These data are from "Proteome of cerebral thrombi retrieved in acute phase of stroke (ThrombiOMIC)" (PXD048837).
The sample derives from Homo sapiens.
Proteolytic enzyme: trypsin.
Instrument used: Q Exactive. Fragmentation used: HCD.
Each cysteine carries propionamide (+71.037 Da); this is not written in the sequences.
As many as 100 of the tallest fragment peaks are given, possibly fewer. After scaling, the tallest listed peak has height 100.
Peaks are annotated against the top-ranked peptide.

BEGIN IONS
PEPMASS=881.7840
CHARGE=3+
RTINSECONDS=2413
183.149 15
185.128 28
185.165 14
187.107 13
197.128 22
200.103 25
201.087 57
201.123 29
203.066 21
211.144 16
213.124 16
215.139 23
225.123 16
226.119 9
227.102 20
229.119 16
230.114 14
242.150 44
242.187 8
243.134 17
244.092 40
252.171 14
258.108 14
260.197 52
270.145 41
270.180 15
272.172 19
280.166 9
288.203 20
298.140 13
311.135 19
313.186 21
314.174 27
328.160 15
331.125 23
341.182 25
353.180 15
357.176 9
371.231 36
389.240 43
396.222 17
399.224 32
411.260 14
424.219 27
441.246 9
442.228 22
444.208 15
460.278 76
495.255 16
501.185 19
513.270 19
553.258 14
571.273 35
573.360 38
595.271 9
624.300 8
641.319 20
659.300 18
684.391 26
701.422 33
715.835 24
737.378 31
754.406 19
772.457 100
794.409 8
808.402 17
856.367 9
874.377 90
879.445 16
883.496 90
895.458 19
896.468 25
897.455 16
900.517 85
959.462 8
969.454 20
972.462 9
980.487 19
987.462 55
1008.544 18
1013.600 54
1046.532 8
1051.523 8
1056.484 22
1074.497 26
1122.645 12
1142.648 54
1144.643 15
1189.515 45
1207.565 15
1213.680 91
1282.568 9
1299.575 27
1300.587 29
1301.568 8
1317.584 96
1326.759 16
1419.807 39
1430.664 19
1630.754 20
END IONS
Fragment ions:
y(2) +LK 260.20
y(3) +E 389.24
y(4) +A 460.28
y(5) +I 573.36
y(6) +Q 701.42
y(7) +A 772.46
y(8) +Q 900.52
y(9) +L 1013.60
y(10) +E 1142.65
y(11) +A 1213.68
y(12) +I 1326.76
b(2) +(+27.99)-KL 270.18
b(3) +E 399.22
b(5) +GD 571.27
b(8) +STD 874.38
b(9) +L 987.46
b(10) +S 1074.50
b(11) +D 1189.52
b(11)++ 595.27
b(12) +Q 1317.58
b(12)++ 659.30
b(13) +I 1430.66
b(13)++ 715.84
b(15) +AE 1630.75
y(6)-NH3 684.39
y(8)-NH3 883.50
b(2)-H2O 252.17
b(5)-H2O 553.26
b(8)-H2O 856.37
b(9)-H2O 969.45
b(10)-H2O 1056.48
b(12)-H2O 1299.58
a(2) 242.19
a(3) 371.23
a(9) 959.46
int IA 185.13
int QA 200.10
int AE 201.09
int LS 201.12
int DS 203.07
int LE-CO 215.14
int LE-H2O 225.12
int DL 229.12
int QI 242.15
int LE 243.13
int DQ 244.09
int QIA 313.19
int IAE 314.17
int QAQ 328.16
int SDQ 331.13
int DQI 357.18
int LQAQ 441.25
int QIAE 442.23
int LSDQ 444.21
b(12)-H2O isotope 1300.59
Likeliest peptide: (+27.99)-KLEGDSTDLSDQIAELQAQIAELK
Posterior probability: 0.75
Other contenders: other (0.25)